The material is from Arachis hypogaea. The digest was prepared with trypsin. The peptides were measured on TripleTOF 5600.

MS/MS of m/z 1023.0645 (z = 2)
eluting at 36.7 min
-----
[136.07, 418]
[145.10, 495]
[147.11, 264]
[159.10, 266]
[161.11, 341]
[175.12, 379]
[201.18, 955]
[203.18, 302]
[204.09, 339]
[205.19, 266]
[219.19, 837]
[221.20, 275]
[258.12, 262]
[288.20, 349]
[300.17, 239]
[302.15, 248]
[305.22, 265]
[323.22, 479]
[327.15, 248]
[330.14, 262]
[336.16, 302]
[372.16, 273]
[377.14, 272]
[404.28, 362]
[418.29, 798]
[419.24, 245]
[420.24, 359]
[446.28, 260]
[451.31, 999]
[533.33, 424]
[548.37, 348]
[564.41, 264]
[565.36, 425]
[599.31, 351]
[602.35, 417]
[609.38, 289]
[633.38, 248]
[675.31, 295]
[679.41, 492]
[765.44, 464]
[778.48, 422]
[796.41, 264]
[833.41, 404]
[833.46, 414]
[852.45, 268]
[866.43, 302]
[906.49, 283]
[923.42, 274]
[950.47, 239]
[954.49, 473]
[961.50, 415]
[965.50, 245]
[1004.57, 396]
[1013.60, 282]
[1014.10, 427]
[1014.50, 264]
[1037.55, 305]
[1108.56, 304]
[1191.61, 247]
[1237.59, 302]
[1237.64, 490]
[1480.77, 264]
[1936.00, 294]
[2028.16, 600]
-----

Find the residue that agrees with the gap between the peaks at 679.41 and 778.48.
A difference of 99.07 is observed; it matches valine (V), residue mass 99.07.

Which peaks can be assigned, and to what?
{"451.31": "y1", "609.38": "y3", "954.49": "y6", "1480.77": "y11", "418.29": "b1", "565.36": "b2", "679.41": "b3", "778.48": "b4"}

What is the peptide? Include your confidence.
[iTRAQ8plex]-LFNVVVDTEDTGK[iTRAQ8plex], 99%

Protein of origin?
Structural maintenance of chromosomes protein (Ahy_A08g040632, A0A445BZS7), residues 547 to 559 (not unique: other genes encoding it, 1).

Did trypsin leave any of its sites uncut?
The peptide contains none.